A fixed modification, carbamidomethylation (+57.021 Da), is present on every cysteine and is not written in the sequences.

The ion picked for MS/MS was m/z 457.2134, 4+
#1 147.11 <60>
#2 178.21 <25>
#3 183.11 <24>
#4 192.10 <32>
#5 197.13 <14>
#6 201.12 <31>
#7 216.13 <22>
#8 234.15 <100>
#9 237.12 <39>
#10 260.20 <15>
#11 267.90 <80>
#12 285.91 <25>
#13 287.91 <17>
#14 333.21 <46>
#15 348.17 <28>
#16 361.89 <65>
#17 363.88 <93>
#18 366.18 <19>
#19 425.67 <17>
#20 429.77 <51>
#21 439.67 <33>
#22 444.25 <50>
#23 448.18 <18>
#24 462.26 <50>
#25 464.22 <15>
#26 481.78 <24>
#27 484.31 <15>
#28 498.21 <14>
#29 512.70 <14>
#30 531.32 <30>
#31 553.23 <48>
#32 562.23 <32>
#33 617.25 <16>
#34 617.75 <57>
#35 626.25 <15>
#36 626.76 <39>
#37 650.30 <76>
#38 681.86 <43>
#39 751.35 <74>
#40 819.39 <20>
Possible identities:
1. EVHLEPHVQEIEVSK + an iron(III) ion in place of three protons (+52.911 Da) (site open) - highly likely, 90%
Taxon: Macaca mulatta
Precursor neutral mass: 1824.824 Da
Peak annotations:
234.15 → y2
147.11 → y1
462.26 → y4
444.25 → y4-H2O
333.21 → y3
201.12 → a2
348.17 → b3-H2O
216.13 → y2-H2O
366.18 → b3
617.25 → b10-H2O(2+)
626.25 → b10(2+)

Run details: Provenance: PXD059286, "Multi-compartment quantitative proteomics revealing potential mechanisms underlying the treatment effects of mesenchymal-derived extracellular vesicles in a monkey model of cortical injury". Sample from Macaca mulatta. Conditions of this sample: material: depleted plasma; health: cortical injury of primary motor cortex; time: 14 days after injury (before second infusion). For digestion, trypsin was used. Instrument: Orbitrap Fusion Lumos (fragmentation by HCD).